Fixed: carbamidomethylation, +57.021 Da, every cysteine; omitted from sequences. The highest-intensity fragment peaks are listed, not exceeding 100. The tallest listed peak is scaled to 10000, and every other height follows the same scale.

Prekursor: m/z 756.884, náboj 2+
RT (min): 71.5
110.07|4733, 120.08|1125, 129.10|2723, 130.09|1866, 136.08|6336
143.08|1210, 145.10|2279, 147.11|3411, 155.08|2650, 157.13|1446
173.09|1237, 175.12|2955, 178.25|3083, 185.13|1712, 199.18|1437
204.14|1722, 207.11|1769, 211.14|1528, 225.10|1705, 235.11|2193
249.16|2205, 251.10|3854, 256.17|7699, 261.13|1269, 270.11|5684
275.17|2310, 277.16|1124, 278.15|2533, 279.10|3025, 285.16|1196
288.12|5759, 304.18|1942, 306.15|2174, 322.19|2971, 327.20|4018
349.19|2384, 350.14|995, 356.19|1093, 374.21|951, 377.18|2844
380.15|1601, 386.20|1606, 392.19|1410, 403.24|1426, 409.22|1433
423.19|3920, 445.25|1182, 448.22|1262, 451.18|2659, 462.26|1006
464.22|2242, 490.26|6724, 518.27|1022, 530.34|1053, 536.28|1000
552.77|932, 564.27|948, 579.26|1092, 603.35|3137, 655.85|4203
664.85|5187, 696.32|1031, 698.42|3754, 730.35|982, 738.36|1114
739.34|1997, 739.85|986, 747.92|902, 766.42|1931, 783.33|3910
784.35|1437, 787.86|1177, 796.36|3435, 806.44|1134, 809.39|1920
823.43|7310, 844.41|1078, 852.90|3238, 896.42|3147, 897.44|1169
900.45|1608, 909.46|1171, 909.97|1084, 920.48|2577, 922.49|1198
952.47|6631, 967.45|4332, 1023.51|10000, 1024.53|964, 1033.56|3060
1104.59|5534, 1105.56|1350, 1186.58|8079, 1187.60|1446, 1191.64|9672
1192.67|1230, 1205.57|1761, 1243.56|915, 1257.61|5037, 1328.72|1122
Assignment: AAIAYAEGYLSQAGK - highly likely
Share of listed intensity explained: 33% | Precursor neutral mass: 1511.753 Da | Order taken from the database: none
Peak labels:
y1: 147.11
y2: 204.14
y3: 275.17
y4: 403.24
y6: 603.35
y7: 766.42
y8: 823.43
y9: 952.47
y11: 1186.58
y12: 1257.61
b2: 143.08
b3: 256.17
b4: 327.20
b5: 490.26
b10: 1023.51
y1-18: 129.10
y1-17: 130.09
y4-17: 386.20
int(AYA): 306.15
Imm-Y: 136.08
Probable second peptide in the scan: ATDYIINGSQTHALGFDDAMK, charge 3, m/z 756.69; its peaks: b2 173.09, y2 278.15, b3 288.12, y3 349.19, b4 451.18, y4 464.22, b5 564.27, y7 783.33, y8 896.42, y9 967.45

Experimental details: This sample is of Moorella thermoacetica ATCC 39073 origin. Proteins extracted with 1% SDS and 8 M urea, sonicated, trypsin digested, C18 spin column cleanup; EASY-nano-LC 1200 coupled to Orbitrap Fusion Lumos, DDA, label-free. The sample: strain: ATCC 39073. Digestion of the proteins employed trypsin. The instrument was Orbitrap Fusion Lumos, and the fragmentation method was HCD.